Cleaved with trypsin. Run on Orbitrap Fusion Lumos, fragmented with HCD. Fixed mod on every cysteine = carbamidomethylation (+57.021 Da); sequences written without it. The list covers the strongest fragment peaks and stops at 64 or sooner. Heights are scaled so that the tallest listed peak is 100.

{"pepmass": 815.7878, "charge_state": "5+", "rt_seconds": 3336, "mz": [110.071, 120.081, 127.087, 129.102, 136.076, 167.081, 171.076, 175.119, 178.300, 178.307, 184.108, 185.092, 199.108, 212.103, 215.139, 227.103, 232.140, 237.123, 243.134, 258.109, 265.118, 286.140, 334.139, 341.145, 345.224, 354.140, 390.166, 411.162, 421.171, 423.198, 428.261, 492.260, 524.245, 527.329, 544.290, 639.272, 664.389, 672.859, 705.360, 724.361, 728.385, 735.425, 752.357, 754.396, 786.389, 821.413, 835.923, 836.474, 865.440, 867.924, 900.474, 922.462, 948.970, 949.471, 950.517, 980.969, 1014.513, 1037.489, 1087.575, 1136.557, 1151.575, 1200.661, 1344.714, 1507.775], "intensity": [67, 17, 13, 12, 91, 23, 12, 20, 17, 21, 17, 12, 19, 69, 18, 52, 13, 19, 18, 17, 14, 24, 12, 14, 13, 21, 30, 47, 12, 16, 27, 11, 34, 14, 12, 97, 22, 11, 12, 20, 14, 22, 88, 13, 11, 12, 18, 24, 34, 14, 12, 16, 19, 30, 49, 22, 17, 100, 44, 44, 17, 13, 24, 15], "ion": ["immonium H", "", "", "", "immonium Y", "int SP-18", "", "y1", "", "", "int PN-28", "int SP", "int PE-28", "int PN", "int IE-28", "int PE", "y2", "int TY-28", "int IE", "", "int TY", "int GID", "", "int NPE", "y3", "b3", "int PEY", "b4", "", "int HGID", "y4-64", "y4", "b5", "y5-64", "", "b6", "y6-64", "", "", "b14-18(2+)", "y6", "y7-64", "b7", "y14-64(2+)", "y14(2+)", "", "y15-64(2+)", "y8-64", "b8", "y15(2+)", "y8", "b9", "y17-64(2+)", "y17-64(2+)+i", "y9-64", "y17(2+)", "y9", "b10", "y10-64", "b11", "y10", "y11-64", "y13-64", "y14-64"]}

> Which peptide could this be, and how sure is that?
DTHGIDILGDVIESSTYSPNPEYYGSLHNTAHVM(ox)LGR
P(correct): 0.99
Close rivals: none

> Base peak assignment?
m/z 1037.489 is identified as b10, representing the first 10 residues (DTHGIDILGD), charge 1+.

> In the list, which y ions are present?
y1, y2, y3, y4, y6, y8, y9, y10, y14, y15 and y17.

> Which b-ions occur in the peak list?
b3, b4, b5, b6, b7, b8, b9, b10 and b11.

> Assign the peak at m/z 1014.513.
That's y9 at m/z 1014.513, in other words the last 9 residues (NTAHVMLGR), charge 1+.